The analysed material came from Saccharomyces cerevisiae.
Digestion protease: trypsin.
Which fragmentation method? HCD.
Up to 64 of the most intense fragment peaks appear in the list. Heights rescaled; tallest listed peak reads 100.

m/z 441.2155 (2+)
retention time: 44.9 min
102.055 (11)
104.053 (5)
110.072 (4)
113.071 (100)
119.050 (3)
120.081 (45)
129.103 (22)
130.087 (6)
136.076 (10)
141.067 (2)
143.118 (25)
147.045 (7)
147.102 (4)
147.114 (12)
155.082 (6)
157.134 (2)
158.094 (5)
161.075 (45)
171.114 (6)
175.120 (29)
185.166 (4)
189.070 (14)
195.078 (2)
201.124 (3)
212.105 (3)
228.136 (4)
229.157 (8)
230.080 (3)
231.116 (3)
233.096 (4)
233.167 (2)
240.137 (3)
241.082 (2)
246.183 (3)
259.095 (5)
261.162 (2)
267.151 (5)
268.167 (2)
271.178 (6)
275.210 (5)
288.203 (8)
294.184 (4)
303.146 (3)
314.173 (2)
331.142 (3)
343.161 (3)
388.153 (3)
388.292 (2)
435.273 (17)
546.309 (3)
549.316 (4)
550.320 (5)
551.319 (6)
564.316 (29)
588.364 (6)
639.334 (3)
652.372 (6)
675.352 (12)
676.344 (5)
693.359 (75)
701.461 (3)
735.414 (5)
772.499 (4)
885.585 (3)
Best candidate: GMEEFLR, 0.99
Chemical formula: C38H60N10O12S | Error: +5.8 ppm | Explained intensity: 49% | Backbone bonds with an ion: 5 of 6 | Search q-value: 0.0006 | From protein: Protein ATP12, mitochondrial (ATP12, P22135) | Neutral mass: 880.416 Da
Peak assignments: 102.06 imm(E), 104.05 imm(M), 120.08 imm(F), 158.09 y(1)-NH3, 161.08 a(2), 175.12 y(1), 189.07 b(2), 233.17 internal FL-CO, 241.08 internal EE-H2O, 259.10 internal EE, 261.16 internal FL, 271.18 y(2)-NH3, 288.20 y(2), 435.27 y(3), 546.31 y(4)-H2O, 564.32 y(4), 675.35 y(5)-H2O, 693.36 y(5)